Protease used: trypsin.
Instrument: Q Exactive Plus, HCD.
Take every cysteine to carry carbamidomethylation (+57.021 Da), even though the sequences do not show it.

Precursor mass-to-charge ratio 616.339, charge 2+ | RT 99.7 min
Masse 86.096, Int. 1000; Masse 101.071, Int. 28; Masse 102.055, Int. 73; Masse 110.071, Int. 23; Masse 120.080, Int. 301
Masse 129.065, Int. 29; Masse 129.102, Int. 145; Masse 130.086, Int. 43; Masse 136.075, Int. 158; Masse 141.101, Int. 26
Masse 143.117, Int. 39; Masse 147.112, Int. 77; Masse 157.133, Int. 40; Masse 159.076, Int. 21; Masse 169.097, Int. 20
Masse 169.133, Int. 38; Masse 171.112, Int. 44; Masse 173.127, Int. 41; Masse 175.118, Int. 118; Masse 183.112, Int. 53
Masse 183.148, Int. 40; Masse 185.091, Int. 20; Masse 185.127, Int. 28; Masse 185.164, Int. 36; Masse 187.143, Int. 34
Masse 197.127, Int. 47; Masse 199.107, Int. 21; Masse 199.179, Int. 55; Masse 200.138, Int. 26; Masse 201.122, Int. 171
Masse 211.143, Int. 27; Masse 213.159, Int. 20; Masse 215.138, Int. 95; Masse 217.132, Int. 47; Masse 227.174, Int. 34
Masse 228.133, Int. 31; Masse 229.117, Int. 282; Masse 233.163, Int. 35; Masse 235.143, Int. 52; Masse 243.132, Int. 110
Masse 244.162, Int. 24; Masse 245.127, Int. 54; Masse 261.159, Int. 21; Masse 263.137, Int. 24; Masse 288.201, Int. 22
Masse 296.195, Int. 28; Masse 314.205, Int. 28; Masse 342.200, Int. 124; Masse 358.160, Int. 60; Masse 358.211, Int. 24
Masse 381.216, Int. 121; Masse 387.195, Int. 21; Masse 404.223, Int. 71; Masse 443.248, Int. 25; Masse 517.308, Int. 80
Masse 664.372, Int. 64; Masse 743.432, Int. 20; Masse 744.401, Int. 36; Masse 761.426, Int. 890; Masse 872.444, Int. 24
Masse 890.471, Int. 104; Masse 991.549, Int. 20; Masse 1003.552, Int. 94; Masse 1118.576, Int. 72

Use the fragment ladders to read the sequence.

The neutral mass is 1230.663 Da for the 2+ precursor at m/z 616.339.

y series read C-terminus first; origin at water plus a proton (19.018):
y1 175.118: +156.100 = R
y3 404.223: +229.105 = a gap that could be Q + T
y4 517.308: +113.085 = L/I
y5 664.372: +147.064 = F
y6 761.426: +97.054 = P
y7 890.471: +129.045 = E
y8 1003.552: +113.081 = L/I
y9 1118.576: +115.024 = perhaps D
Whole peptide (MH+) minus the last y ion: 113.09 = L/I

The b-ion series, read from the N-terminus, with a start of 1.007 (one proton):
b2 229.117: +228.110 = a gap that could be D + L/I, or E + V, or M + P
b3 342.200: +113.083 = L/I

Combined: L{115.024}LEPFL{229.105}R. These steps give only the mass of each gap. Mass does not tell L from I, so L stands for either.

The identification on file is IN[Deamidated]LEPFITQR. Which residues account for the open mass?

- N[Deamidated]: calculated 115.027, observed 115.024
- TQ: calculated 229.106, observed 229.105
Total: 1230.661 Da calculated, 1230.663 Da from the precursor.

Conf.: almost certain
Identified fragments:
* 86.096 = immonium L/I
* 101.071 = immonium Q
* 102.055 = immonium E
* 120.080 = immonium F
* 175.118 = y1
* 187.143 = int(IT-CO)
* 197.127 = int(IT-H2O)
* 201.122 = a2
* 215.138 = int(IT)
* 217.132 = int(PF-CO)
* 229.117 = b2
* 233.163 = int(FI-CO)
* 243.132 = int(LE)
* 245.127 = int(PF)
* 261.159 = int(FI)
* 314.205 = a3
* 342.200 = b3
* 358.160 = int(N[Deamidated]LE)
* 358.211 = int(PFI)
* 381.216 = y6++
* 387.195 = y3-NH3
* 404.223 = y3
* 517.308 = y4
* 664.372 = y5
* 744.401 = y6-NH3
* 761.426 = y6
* 890.471 = y7
* 1003.552 = y8
* 1118.576 = y9